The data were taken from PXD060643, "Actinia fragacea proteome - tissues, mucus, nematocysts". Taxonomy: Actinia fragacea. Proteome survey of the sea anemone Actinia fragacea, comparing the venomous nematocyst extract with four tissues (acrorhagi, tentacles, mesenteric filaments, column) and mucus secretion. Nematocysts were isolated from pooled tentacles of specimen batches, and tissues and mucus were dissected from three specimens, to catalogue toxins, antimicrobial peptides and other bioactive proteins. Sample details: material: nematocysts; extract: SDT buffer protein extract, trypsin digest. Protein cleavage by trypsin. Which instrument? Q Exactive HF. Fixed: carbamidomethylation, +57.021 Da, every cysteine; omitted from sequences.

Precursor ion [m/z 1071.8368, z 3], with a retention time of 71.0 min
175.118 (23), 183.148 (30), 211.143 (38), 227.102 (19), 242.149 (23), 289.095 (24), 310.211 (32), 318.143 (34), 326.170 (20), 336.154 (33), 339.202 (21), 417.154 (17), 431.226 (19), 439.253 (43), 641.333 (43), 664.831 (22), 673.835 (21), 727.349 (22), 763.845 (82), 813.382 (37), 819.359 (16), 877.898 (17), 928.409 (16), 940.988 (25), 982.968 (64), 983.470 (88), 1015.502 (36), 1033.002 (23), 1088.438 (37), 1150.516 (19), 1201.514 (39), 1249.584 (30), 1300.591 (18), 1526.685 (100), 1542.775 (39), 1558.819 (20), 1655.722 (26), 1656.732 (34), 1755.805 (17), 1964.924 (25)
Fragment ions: {"175.118": "y1 +R", "641.333": "y5", "813.382": "y7 +GD", "928.409": "y8 +D", "1088.438": "y9 +C", "1201.514": "y10 +L", "1300.591": "y11 +V", "1526.685": "y13 +PE", "763.845": "y13++", "1655.722": "y14 +E", "877.898": "y15++ +V", "1964.924": "y17 +PI", "982.968": "y17++", "336.154": "b3 +YAT", "1150.516": "b10", "1249.584": "b11 +V", "819.359": "y14-H2O++", "318.143": "b3-H2O", "431.226": "b4-H2O", "183.148": "int(PI-CO)", "211.143": "int(PI)", "227.102": "int(EP)", "289.095": "int(CQ)", "310.211": "int(IVP)", "326.170": "int(VEP)", "417.154": "int(CQQ)", "439.253": "int(PIVE)", "983.470": "y17++ isotope", "1656.732": "y14 isotope"}
Leading candidate: YATICQQN[Deamidated]GIVPIVEPEVLCDGDHSLER
Est. probability: 70%
Other candidates: YATICQ[Deamidated]QNGIVPIVEPEVLCDGDHSLER, probability 5%; YATICQQ[Deamidated]NGIVPIVEPEVLCDGDHSLER, probability 5%; other, probability 20%
Positional isomers that this scan does not fully resolve.
From protein: Fructose-bisphosphate aldolase (LOC116288771, A0A6P8H7K2) | Protein positions: 171-198 | Precursor neutral mass: 3212.489 Da